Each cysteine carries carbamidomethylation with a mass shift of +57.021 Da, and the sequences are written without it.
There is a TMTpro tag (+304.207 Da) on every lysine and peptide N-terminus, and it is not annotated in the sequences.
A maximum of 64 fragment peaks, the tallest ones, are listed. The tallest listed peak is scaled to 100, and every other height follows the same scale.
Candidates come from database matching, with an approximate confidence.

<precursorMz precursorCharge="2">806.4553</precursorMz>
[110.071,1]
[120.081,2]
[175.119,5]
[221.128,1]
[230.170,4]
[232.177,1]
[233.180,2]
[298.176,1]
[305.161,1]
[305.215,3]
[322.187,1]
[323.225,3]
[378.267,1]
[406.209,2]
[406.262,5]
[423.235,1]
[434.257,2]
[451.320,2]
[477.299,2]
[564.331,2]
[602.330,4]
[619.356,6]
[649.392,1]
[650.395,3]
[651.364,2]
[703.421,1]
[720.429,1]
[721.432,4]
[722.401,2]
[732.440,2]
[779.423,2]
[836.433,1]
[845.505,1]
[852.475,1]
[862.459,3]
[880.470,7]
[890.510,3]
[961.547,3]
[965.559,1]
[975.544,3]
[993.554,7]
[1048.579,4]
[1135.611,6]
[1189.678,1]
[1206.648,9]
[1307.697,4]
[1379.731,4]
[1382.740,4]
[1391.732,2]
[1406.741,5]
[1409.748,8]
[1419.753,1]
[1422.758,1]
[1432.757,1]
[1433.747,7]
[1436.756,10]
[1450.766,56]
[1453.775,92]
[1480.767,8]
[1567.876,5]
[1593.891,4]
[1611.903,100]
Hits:
  TASSAGTLPVTFR - near certain, 99%
Mods: only the fixed ones
Molecular formula: C65[13C]7H119N17[15N]2O22
Matched intensity: 45%
Measured neutral mass: 1610.896 Da
Interpreted peaks:
| m/z | ion |
|---|---|
| 120.081 | immonium F |
| 175.119 | y1 |
| 298.176 | int. PVT |
| 305.161 | y2-17 |
| 305.215 | whole tag |
| 322.187 | y2 |
| 378.267 | a1 |
| 406.209 | y3-17 |
| 406.262 | b1 |
| 423.235 | y3 |
| 477.299 | b2 |
| 564.331 | b3 |
| 602.330 | y5-17 |
| 619.356 | y5 |
| 651.364 | b4 |
| 722.401 | b5 |
| 732.440 | y6 |
| 779.423 | b6 |
| 852.475 | a7 |
| 862.459 | b7-18 |
| 880.470 | b7 |
| 890.510 | y8 |
| 961.547 | y9 |
| 965.559 | a8 |
| 975.544 | b8-18 |
| 993.554 | b8 |
| 1048.579 | y10 |
| 1135.611 | y11 |
| 1189.678 | b10 |
| 1206.648 | y12 |
| 1611.903 | precursor |

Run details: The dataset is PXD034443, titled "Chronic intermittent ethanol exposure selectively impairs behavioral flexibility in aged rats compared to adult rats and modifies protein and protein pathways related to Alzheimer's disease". The material is from Rattus norvegicus. Experimental condition: material: hippocampus; time: aged (70 weeks old at start); tmt mix: ethanol gavage and water gavage rats; fraction: 7. The protein sample was treated with trypsin for digestion. Instrument | Q Exactive HF.